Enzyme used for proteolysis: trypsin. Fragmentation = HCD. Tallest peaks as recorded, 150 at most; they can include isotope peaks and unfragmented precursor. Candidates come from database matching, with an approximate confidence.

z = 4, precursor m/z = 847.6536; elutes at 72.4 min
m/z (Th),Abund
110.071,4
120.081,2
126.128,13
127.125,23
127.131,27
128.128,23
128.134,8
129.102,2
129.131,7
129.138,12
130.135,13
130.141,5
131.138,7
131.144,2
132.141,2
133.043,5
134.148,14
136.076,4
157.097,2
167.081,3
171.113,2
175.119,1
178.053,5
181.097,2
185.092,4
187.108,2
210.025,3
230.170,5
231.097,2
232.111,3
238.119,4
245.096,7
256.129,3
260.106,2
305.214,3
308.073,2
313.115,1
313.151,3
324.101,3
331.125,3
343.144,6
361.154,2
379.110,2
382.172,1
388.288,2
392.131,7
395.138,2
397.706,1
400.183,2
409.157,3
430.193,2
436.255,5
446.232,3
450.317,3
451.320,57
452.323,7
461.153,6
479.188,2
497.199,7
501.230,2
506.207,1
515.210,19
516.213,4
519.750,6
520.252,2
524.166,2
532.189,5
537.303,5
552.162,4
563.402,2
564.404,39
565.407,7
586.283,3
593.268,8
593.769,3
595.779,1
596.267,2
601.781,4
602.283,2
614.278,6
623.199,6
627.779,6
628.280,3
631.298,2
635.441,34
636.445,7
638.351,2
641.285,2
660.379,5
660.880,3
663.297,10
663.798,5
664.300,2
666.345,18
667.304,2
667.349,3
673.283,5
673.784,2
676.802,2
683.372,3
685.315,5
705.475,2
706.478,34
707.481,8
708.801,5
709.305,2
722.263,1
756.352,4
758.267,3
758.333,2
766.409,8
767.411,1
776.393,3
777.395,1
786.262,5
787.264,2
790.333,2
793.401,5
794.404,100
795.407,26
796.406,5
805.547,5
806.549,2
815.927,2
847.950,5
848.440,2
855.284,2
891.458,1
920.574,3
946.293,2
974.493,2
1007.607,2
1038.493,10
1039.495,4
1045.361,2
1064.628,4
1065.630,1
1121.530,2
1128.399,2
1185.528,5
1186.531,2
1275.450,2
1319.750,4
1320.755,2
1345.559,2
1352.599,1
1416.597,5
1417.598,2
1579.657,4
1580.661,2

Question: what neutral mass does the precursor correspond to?
The value is 3386.585 Da, the product of (m/z − 1.00728) and 4.

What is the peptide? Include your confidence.
[TMTpro]-MTEQPM[Oxidation]M[Oxidation]C[Carbamidomethyl]AYC[Carbamidomethyl]VTEPSAGSDVAAIK[TMTpro]
Conf.: 0.99

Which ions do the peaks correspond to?
m/z 451.320: y1 +K[TMTpro]
m/z 564.404: y2 +I
m/z 635.441: y3 +A
m/z 706.478: y4 +A
m/z 805.547: y5 +V
m/z 920.574: y6 +D
m/z 1007.607: y7 +S
m/z 1064.628: y8 +G
m/z 1319.750: y11 +PSA
m/z 660.379: y11^2+
m/z 436.255: b1 +[TMTpro]-M
m/z 537.303: b2 +T
m/z 666.345: b3 +E
m/z 794.404: b4 +Q
m/z 891.458: b5 +P
m/z 1038.493: b6 +M[Oxidation]
m/z 1185.528: b7 +M[Oxidation]
m/z 1345.559: b8 +C[Carbamidomethyl]
m/z 1416.597: b9 +A
m/z 1579.657: b10 +Y
m/z 776.393: b4-H2O
m/z 974.493: b6-CH4SO
m/z 1121.530: b7-CH4SO
m/z 1352.599: b9-CH4SO
m/z 638.351: a3
m/z 766.409: a4
m/z 157.097: internal PS-CO
m/z 167.081: internal PS-H2O
m/z 171.113: internal VA
m/z 185.092: internal PS
m/z 231.097: internal TE
m/z 232.111: internal C[Carbamidomethyl]V-CO
m/z 238.119: internal PSA-H2O
m/z 245.096: internal PM[Oxidation]
m/z 256.129: internal PSA
m/z 260.106: internal C[Carbamidomethyl]V
m/z 308.073: internal M[Oxidation]C[Carbamidomethyl]
m/z 313.151: internal PSAG
m/z 324.101: internal YC[Carbamidomethyl]
m/z 331.125: internal AGSD
m/z 343.144: internal C[Carbamidomethyl]VT-H2O
m/z 361.154: internal C[Carbamidomethyl]VT
m/z 379.110: internal M[Oxidation]C[Carbamidomethyl]A
m/z 392.131: internal PM[Oxidation]M[Oxidation]
m/z 395.138: internal C[Carbamidomethyl]AY
m/z 400.183: internal PSAGS
m/z 515.210: internal PSAGSD
m/z 552.162: internal PM[Oxidation]M[Oxidation]C[Carbamidomethyl]
m/z 623.199: internal PM[Oxidation]M[Oxidation]C[Carbamidomethyl]A
m/z 786.262: internal PM[Oxidation]M[Oxidation]C[Carbamidomethyl]AY
m/z 133.043: Imm-C(cam)
m/z 136.076: Imm-Y
m/z 305.214: cleaved tag
m/z 126.128: reporter ion
m/z 127.125: reporter ion
m/z 127.131: reporter ion
m/z 128.128: reporter ion
m/z 128.134: reporter ion
m/z 129.131: reporter ion
m/z 129.138: reporter ion
m/z 130.135: reporter ion
m/z 130.141: reporter ion
m/z 131.138: reporter ion
m/z 131.144: reporter ion
m/z 132.141: reporter ion
m/z 134.148: reporter ion
m/z 452.323: y1 isotope
m/z 516.213: internal PSAGSD isotope
m/z 565.407: y2 isotope
m/z 636.445: y3 isotope
m/z 660.880: y11^2+ isotope
m/z 667.349: b3 isotope
m/z 707.481: y4 isotope
m/z 767.411: a4 isotope
m/z 777.395: b4-H2O isotope
m/z 787.264: internal PM[Oxidation]M[Oxidation]C[Carbamidomethyl]AY isotope
m/z 795.407: b4 isotope
m/z 796.406: b4 2nd isotope
m/z 806.549: y5 isotope
m/z 1039.495: b6 isotope
m/z 1065.630: y8 isotope
m/z 1186.531: b7 isotope
m/z 1320.755: y11 isotope
m/z 1417.598: b9 isotope
m/z 1580.661: b10 isotope

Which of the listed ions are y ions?
y1, y2, y3, y4, y5, y6, y7, y8 and y11.

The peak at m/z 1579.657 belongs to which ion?
At m/z 1579.657 the ion is b10, which denotes the first 10 residues (MTEQPMMCAY), charge 1+.

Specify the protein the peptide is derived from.
Medium-chain specific acyl-CoA dehydrogenase, mitochondrial (Acadm, P45952, Mus musculus), residues 149 to 173.